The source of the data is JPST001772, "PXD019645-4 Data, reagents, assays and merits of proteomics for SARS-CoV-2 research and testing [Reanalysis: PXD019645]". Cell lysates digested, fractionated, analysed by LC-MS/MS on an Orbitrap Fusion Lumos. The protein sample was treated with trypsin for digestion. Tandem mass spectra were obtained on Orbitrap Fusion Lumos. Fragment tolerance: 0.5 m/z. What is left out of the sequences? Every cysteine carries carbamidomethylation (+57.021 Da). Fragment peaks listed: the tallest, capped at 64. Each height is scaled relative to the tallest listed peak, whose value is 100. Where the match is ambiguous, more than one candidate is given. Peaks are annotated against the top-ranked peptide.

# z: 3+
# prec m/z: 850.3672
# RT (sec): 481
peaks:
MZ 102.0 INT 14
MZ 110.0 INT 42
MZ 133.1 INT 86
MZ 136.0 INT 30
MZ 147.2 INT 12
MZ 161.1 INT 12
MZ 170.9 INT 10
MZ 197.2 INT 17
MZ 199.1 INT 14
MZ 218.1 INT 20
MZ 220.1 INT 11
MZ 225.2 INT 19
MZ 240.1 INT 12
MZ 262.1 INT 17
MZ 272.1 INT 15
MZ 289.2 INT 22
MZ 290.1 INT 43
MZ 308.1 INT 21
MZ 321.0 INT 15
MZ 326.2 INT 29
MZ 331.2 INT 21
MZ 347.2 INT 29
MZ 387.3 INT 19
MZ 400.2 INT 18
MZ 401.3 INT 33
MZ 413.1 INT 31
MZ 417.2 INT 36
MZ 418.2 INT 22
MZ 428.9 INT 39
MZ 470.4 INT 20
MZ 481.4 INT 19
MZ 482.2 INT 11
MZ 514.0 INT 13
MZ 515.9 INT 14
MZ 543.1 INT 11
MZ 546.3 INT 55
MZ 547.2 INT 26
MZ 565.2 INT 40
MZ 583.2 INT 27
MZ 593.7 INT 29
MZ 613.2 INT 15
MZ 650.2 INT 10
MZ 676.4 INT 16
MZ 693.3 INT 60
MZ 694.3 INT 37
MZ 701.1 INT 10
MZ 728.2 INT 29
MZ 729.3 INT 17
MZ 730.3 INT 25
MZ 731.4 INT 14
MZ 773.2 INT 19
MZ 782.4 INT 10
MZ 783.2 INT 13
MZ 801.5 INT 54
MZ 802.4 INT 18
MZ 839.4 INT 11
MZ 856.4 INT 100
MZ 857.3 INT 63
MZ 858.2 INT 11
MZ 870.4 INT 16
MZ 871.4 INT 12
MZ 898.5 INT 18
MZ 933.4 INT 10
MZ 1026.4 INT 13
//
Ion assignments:
147.2 y1 +K
417.2 y3 +NR
546.3 y4 +E
693.3 y5 +F
347.2 y5²⁺
856.4 y6 +Y
428.9 y6²⁺
1026.4 y8 +GL
514.0 y8²⁺
326.2 b3 +TSH
413.1 b4 +S
730.3 b7 +STE
801.5 b8 +A
401.3 b8²⁺
481.4 b9²⁺ +C
400.2 y3-NH3
839.4 y6-NH3
308.1 b3-H2O
583.2 b6-H2O
161.1 a2
933.4 a9
650.2 y10²⁺ or y15³⁺
110.0 imm(H)
136.0 imm(Y)
547.2 y4 isotope
731.4 b7 isotope
802.4 b8 isotope
857.3 y6 isotope
Candidate: TSHSSTEACCELCGLYFENRK - 0.99
Elemental formula: C104H161N31O38S3 | Error: +0.7 ppm | Share of listed intensity explained: 54% | Cleavages seen: 11 of 20 | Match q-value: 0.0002 | Precursor neutral mass: 2548.080 Da | Order not shown by the fragments: T1-H3, S5-E7, C10-C13, G14-L15, N19-R20